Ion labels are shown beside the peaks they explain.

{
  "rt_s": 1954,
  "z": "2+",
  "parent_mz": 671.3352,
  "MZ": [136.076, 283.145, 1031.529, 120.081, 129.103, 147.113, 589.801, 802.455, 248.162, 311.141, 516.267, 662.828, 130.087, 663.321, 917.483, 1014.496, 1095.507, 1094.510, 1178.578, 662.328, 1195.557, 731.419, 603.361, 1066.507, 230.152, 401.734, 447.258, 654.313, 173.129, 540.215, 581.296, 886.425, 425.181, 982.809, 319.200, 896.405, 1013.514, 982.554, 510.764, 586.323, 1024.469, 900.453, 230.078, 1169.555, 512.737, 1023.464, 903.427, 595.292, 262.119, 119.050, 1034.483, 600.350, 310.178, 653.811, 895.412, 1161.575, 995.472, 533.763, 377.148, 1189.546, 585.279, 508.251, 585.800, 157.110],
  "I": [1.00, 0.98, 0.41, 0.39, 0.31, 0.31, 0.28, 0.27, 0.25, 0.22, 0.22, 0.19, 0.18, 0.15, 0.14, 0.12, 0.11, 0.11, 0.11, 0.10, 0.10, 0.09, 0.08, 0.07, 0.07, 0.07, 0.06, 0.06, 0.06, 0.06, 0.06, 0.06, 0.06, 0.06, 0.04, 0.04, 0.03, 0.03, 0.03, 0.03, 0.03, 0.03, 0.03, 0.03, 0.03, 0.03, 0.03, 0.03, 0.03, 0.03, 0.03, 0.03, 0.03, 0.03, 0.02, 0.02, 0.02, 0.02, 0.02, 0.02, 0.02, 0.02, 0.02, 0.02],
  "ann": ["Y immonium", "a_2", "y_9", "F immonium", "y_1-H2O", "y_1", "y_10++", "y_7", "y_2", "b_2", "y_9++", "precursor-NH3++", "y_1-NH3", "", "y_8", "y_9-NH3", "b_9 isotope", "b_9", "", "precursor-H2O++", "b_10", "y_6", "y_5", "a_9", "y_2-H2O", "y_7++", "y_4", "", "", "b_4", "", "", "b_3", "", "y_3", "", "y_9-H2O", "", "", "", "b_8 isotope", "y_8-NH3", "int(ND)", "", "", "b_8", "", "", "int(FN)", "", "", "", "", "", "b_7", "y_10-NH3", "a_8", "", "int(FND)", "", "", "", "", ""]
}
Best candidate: YFNDAQRQATK - 99%
Chemical formula: C58H88N18O19
Theoretical neutral mass: 1340.6473 Da
Matched intensity: 86%
Protein: Endoplasmic reticulum chaperone BiP (HSPA5, P11021)
Residues: 175-185
Precursor neutral mass: 1340.656 Da

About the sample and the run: Sample origin: Homo sapiens. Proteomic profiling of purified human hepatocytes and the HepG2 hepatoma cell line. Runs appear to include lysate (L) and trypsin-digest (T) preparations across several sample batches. Sample details: method: Q Exactive, LC-MS/MS. Spectra were acquired by HCD fragmentation.